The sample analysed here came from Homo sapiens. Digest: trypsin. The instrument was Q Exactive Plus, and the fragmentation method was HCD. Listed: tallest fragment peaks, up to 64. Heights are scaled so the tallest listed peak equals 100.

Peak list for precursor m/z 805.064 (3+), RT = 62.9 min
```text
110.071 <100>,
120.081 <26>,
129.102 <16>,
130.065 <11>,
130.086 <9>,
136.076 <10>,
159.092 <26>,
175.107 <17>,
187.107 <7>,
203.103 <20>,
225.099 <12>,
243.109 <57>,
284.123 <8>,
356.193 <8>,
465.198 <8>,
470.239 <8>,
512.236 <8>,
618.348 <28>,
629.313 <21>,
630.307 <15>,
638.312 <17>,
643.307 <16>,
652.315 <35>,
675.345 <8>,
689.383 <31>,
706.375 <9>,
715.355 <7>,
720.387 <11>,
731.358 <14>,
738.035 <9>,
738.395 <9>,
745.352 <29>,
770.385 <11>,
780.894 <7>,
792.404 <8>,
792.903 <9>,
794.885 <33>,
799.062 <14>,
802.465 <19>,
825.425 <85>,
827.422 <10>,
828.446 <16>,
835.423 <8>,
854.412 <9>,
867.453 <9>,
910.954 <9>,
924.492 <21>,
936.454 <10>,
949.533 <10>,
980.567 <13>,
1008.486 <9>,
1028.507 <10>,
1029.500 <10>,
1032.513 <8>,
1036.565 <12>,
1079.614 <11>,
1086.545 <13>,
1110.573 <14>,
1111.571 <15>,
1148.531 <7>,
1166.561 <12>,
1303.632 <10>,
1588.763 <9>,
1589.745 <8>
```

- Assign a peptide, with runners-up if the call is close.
  #1 TTFDKLETETHWVPVSWLHS | confident, 99%

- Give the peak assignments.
  110.071 is H immonium | 120.081 is F immonium | 159.092 is W immonium | 175.107 is a2 | 187.107 is VS internal | 203.103 is b2 | 225.099 is y2-H2O | 243.109 is y2 | 356.193 is y3 | 465.198 is b4 | 470.239 is PVSW internal | 643.307 is b11-H2O++ | 652.315 is b11++ | 706.375 is b6 | 720.387 is PVSWLH internal | 745.352 is b12++ | 794.885 is b13++ | 799.062 is precursor-H2O+++ | 825.425 is y7 | 835.423 is b7 | 854.412 is y14++ | 910.954 is y15++ | 924.492 is y8 | 1029.500 is b17++ | 1032.513 is y17++ | 1110.573 is y9 | 1111.571 is y9 isotope | 1166.561 is b10 | 1588.763 is b13

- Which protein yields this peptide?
  MAGUK p55 subfamily member 7 (MPP7, Q5T2T1), residues 557 to 576.